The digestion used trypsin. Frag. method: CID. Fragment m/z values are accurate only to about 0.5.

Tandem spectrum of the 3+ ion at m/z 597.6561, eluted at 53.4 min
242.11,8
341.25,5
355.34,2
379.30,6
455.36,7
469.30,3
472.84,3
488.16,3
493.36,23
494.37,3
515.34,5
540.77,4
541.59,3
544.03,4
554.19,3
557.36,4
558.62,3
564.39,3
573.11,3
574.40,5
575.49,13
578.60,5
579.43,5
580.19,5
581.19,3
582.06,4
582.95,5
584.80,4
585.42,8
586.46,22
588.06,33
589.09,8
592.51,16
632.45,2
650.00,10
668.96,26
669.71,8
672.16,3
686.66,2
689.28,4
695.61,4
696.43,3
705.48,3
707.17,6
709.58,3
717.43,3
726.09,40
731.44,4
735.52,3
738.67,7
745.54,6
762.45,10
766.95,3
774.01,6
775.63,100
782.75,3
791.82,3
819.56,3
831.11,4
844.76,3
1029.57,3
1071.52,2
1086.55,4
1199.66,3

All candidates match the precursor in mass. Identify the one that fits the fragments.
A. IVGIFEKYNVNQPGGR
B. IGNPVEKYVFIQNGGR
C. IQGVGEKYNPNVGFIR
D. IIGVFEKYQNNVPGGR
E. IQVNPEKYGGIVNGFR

Option E, IQVNPEKYGGIVNGFR. Ion types: b and y; matched: 1 for A, 4 for B, 10 for C, 1 for D and 20 for E.

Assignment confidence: 0.99
Interpreted peaks: 775.63 = y14 2+ | 726.09 = y13 2+ | 668.96 = y12 2+ | 493.36 = y4 | 592.51 = y5 | 575.49 = y5-NH3 | 762.45 = y7 | 650.00 = b12 2+ | 242.11 = b2 | 455.36 = b4 | 379.30 = y3 | 341.25 = b3 | 515.34 = b9 2+ | 574.40 = y5-H2O | 544.03 = b10 2+ | 1086.55 = b10 | 705.48 = y6 | 1029.57 = b9 | 819.56 = y8 | 735.52 = b14 2+ | 1199.66 = b11 | 494.37 = y4 iso1